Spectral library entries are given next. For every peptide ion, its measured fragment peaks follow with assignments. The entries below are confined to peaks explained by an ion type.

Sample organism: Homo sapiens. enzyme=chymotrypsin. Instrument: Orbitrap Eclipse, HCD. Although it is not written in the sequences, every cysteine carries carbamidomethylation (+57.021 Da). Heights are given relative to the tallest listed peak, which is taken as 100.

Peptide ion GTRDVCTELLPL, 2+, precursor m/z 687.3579
229.155 / 100 <y2>, 231.098 / 1 <int. TE>, 342.239 / 4 <y3>, 386.675 / 1 <b7-H2O 2+>, 395.681 / 1 <b7 2+>, 430.204 / 1 <b4>,
451.196 / 3 <b8-H2O 2+>, 460.201 / 4 <b8 2+>, 507.739 / 1 <b9-H2O 2+>, 516.744 / 2 <b9 2+>, 529.277 / 2 <b5>, 689.303 / 4 <b6>,
790.351 / 2 <b7>, 891.398 / 2 <a8>, 919.393 / 32 <b8>, 1004.482 / 8 <a9>, 1032.477 / 43 <b9>, 1117.566 / 54 <a10>,
1127.547 / 1 <b10-H2O>, 1145.561 / 79 <b10>
Match confidence: very high, 99%

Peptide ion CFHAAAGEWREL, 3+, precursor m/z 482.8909
120.081 / 100 <imm. F>, 133.043 / 6 <a1>, 159.092 / 8 <imm. W>, 258.605 / 8 <b4 2+>, 417.246 / 14 <y3>, 445.165 / 26 <b3>,
516.204 / 18 <b4>, 587.239 / 14 <b5>, 603.324 / 49 <y4>, 715.299 / 7 <b7>, 732.366 / 10 <y5>, 789.386 / 22 <y6>,
860.423 / 9 <y7>
Match confidence: very high, 99%

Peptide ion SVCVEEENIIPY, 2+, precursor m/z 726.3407
133.043 / 3 <imm. C(cam)>, 136.075 / 2 <imm. Y>, 159.112 / 3 <a2>, 182.081 / 2 <y1>, 187.107 / 2 <b2>, 228.135 / 3 <int. NI>,
232.111 / 2 <int. VC-CO>, 244.092 / 3 <int. EN>, 260.106 / 2 <int. VC>, 279.134 / 100 <y2>, 347.139 / 5 <b3>, 357.178 / 3 <int. ENI>,
389.149 / 4 <int. CVE>, 392.219 / 3 <y3>, 428.196 / 2 <b4-H2O>, 446.208 / 2 <b4>, 486.221 / 3 <int. EENI>, 518.194 / 4 <int. CVEE>,
557.236 / 2 <b5-H2O>, 575.251 / 3 <b5>, 686.289 / 3 <b6-H2O>, 704.291 / 2 <b6>, 815.323 / 3 <b7-H2O>, 833.334 / 2 <b7>,
929.366 / 2 <b8-H2O>, 930.354 / 2 <b8-NH3>, 947.384 / 6 <b8>, 1042.445 / 2 <b9-H2O>, 1043.447 / 2 <b9-NH3>, 1060.464 / 10 <b9>
Match confidence: very high, 99%